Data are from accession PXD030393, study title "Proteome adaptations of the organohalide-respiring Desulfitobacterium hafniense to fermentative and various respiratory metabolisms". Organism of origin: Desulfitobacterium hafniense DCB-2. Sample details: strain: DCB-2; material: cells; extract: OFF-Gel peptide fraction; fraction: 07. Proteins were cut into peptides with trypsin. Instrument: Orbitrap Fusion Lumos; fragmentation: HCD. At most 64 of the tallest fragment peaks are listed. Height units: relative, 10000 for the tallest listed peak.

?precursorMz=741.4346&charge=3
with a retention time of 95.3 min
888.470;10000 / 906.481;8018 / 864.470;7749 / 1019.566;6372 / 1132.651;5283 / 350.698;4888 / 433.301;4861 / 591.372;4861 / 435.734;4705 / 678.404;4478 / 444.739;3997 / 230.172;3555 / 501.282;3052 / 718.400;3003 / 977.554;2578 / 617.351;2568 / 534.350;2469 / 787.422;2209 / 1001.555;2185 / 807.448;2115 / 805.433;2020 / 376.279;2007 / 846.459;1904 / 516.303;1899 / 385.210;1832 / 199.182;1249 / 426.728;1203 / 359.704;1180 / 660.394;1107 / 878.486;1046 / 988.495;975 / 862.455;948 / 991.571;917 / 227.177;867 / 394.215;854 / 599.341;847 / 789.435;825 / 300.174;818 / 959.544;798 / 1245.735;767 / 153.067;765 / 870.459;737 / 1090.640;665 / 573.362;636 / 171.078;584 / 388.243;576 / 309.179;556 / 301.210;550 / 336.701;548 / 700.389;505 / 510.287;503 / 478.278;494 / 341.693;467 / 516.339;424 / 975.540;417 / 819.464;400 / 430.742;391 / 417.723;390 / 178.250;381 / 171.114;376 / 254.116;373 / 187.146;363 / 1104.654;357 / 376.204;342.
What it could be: {"(+229.16)-ASQTTSTILILGESGTGK(+229.16)": 0.99}
Elemental formula: C90[13C]8H170N22[15N]2O33
Precursor mass error: +11.2 ppm
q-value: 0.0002
Protein: PAS modulated sigma54 specific transcriptional regulator, Fis family (Dhaf_2866, B8FXH0)
Residues: 413-430
Protein's organism: Desulfitobacterium hafniense
Neutral mass: 2221.282 Da
Residues whose order the peaks leave open: none
Ions assigned:
* 376.279 = y1 +K(+229.16)
* 433.301 = y2 +G
* 534.350 = y3 +T
* 591.372 = y4 +G
* 678.404 = y5 +S
* 807.448 = y6 +E
* 864.470 = y7 +G
* 977.554 = y8 +L
* 1090.640 = y9 +I
* 301.210 = b1 +(+229.16)-A
* 388.243 = b2 +S
* 516.303 = b3 +Q
* 617.351 = b4 +T
* 718.400 = b5 +T
* 805.433 = b6 +S
* 906.481 = b7 +T
* 1019.566 = b8 +I
* 1132.651 = b9 +L
* 1245.735 = b10 +I
* 516.339 = y3-H2O
* 573.362 = y4-H2O
* 660.394 = y5-H2O
* 789.435 = y6-H2O
* 846.459 = y7-H2O
* 959.544 = y8-H2O
* 599.341 = b4-H2O
* 700.389 = b5-H2O
* 787.422 = b6-H2O
* 888.470 = b7-H2O
* 1001.555 = b8-H2O
* 878.486 = a7
* 991.571 = a8
* 1104.654 = a9
* 171.114 = internal LG
* 199.182 = internal IL-CO
* 227.177 = internal IL
* 230.172 = intact tag